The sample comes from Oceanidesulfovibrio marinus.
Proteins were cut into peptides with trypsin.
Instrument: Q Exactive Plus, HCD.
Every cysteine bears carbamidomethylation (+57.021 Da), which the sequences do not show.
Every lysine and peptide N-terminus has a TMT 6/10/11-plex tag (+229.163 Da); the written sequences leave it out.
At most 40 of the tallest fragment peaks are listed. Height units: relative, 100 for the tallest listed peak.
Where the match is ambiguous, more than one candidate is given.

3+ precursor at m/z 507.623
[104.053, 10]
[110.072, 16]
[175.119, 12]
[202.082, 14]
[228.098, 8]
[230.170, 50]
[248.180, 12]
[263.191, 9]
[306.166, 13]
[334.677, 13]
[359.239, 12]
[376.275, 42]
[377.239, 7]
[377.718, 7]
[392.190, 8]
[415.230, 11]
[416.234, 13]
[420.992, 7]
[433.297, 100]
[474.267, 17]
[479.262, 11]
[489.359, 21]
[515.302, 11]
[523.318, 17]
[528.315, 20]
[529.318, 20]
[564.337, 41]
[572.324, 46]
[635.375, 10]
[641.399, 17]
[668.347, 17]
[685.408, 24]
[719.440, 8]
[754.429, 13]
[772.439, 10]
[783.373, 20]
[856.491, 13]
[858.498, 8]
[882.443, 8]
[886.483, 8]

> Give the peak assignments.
{"y1": 376.275, "y2": 433.297, "y3": 564.337, "y4": 635.375, "b3": 515.302, "b4": 572.324, "b5": 685.408, "b6": 772.439, "b7": 886.483, "b6-H2O": 754.429, "internal-SN": 202.082, "immonium M": 104.053, "intact tag": 230.170}

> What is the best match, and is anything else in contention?
VADGLSNAMGK (confidence 99%)

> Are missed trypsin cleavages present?
There are none.

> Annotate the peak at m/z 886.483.
The signal at m/z 886.483 is annotated b7: the first 7 residues (VADGLSN), charge 1+.